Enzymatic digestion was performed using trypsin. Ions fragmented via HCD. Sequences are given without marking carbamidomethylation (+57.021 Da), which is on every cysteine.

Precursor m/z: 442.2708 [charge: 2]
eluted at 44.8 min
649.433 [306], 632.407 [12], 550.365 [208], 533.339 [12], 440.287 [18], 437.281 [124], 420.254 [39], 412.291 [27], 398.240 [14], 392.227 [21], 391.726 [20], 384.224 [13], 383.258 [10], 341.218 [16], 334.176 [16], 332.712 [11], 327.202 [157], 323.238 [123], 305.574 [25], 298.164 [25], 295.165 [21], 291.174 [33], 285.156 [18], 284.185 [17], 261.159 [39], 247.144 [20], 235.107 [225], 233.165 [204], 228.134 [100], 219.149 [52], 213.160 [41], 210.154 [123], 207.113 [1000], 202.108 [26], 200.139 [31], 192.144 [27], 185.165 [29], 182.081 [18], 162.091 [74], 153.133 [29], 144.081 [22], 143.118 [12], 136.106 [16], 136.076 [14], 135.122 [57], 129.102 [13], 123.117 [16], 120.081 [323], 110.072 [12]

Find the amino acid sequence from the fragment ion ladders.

A neutral mass of 882.527 Da follows from the precursor at m/z 442.2708 with charge 2+.

y series, read from the C-terminus, beginning at water plus a proton (19.018):
y1 153.133: +134.115 = K(+6.02)
y2 210.154: +57.021 = G
y3 323.238: +113.084 = L/I
y4 437.281: +114.043 = N
y5 550.365: +113.084 = L/I
y6 649.433: +99.068 = V
Last y ion to whole peptide (MH+): 234.10 = a mass that would fit A + Y, or F + S, or H + P

We read the b series from the N-terminus, starting from a proton (1.007):
b2 235.107: +234.100 = a mass that would fit A + Y, or F + S, or H + P
b3 334.176: +99.069 = V

Reading, N- to C-terminus: [234.100]VLNLGK(+6) (unresolved stretches are given as masses). L stands for leucine or isoleucine, which have the same mass.

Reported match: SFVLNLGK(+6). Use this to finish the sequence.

234.100 Da is SF, whose residues add up to 234.100.
Calculated mass 882.527 Da; observed 882.527 Da.

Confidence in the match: 0.99
Fragment ions:
imm F 120.081
y1-H2O 135.122
y1-NH3 136.106
y1 153.133
VL-CO internal 185.165
y2-H2O 192.144
LN-CO internal 200.139
a2 207.113
y2 210.154
VL internal 213.160
FV-CO internal 219.149
LN internal 228.134
b2 235.107
FV internal 247.144
NLG internal 285.156
y3 323.238
VLN internal 327.202
b3 334.176
LNL internal 341.218
LNLG internal 398.240
y4-NH3 420.254
y4 437.281
VLNL internal 440.287
y5-NH3 533.339
y5 550.365
y6-NH3 632.407
y6 649.433